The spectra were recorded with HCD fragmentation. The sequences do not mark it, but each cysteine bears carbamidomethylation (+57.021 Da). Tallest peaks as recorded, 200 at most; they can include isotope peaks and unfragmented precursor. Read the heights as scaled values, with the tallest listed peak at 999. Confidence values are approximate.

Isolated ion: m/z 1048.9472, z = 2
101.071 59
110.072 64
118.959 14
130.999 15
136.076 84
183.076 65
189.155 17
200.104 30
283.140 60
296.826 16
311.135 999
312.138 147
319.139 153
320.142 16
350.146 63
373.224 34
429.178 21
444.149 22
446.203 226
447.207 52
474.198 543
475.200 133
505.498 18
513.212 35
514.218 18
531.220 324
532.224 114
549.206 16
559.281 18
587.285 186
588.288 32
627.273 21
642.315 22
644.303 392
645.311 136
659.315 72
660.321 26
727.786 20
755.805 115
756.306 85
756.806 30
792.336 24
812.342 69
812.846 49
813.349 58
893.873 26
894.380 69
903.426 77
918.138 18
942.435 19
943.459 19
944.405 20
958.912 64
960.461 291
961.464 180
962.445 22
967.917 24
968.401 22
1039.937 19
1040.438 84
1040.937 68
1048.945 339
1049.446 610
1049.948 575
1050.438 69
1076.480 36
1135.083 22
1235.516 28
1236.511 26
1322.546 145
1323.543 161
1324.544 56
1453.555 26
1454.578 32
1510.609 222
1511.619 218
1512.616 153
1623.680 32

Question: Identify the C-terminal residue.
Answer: Tyrosine, written Y.

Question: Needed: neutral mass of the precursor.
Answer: 2095.880 Da [(m/z − 1.00728) × 2].

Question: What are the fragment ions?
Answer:
311.135,b(3)
1049.446,precursor++ M+1
1049.948,precursor++ M+2
474.198,b(4)
644.303,b(6)
1048.945,precursor++
531.220,y(4)
960.461,y(8)
446.203,a(4)
1510.609,y(13)
1511.619,y(13) M+1
587.285,b(5)
961.464,y(8) M+1
1323.543,y(11) M+1
319.139,y(2)
1512.616,y(13) M+2
312.138,b(3) M+1
1322.546,y(11)
645.311,b(6) M+1
475.200,b(4) M+1
755.805,y(13)++
532.224,y(4) M+1
756.306,y(13)++ M+1
1040.438,precursor-NH3++
136.076,Imm-Y
903.426,y(7)
659.315,y(5)
812.342,y(14)++
1040.937,precursor-NH3++ M+1
183.076,b(2)
110.072,Imm-H
350.146,int PDH
283.140,a(3)
101.071,Imm-Q
813.349,y(14)++ M+2
1324.544,y(11) M+2
447.207,a(4) M+1
812.846,y(14)++ M+1
513.212,y(4)-H2O
373.224,int PFK
1623.680,y(14)
588.288,b(5) M+1
200.104,int AQ
756.806,y(13)++ M+2
1235.516,y(10)
660.321,y(5) M+1
1236.511,y(10) M+1
893.873,y(15)++
627.273,b(6)-NH3
1039.937,precursor-H2O++
514.218,y(4)-H2O M+1
320.142,y(2) M+1

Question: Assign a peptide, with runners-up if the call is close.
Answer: [Gln->pyro-Glu]-QAQYLGMSCDGPFKPDHY [99%]

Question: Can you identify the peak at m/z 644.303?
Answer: m/z 644.303 is identified as b(6), representing the first 6 residues (QAQYLG), charge 1+.

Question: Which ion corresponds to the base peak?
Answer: You are looking at b(3) at m/z 311.135, which corresponds to the first 3 residues (QAQ), charge 1+.

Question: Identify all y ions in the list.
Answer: y2, y4, y5, y7, y8, y10, y11, y13, y14 and y15.